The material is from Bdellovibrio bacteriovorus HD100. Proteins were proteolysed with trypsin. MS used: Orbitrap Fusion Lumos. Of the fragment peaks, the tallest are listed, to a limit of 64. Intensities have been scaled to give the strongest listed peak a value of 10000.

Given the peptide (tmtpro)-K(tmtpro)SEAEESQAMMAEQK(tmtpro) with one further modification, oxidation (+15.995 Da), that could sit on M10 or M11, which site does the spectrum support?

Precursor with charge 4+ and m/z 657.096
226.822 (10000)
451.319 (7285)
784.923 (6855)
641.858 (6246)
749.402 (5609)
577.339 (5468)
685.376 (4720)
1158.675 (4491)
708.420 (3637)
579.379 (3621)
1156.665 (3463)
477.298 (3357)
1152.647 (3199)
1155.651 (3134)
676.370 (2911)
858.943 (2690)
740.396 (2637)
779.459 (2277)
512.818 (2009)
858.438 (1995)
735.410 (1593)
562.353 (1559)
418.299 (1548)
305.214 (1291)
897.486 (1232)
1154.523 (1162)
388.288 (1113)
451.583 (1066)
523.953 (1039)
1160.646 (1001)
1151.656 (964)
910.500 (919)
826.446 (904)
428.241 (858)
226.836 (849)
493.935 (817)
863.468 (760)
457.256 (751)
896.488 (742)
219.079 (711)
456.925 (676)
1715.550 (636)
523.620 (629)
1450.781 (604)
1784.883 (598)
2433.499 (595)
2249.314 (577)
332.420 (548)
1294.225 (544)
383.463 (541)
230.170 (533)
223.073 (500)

Looking at b10(2+) at 858.438 and y5 at 910.500, the match is with M10, not with M11. Modification site M10, peptide (tmtpro)-K(tmtpro)SEAEESQAM(ox)MAEQK(tmtpro).

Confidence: 0.98
Matched peaks: 219.079 (internal AM(ox)), 305.214 (tag ion), 451.319 (y1), 477.298 (b3(2+)), 512.818 (b4(2+)), 562.353 (y2-NH3), 577.339 (b5(2+)), 579.379 (y2), 641.858 (b6(2+)), 676.370 (b7-H2O(2+)), 685.376 (b7(2+)), 708.420 (y3), 740.396 (b8-H2O(2+)), 749.402 (b8(2+)), 779.459 (y4), 784.923 (b9(2+)), 858.438 (b10(2+)), 858.943 (b10(2+) M+1), 910.500 (y5)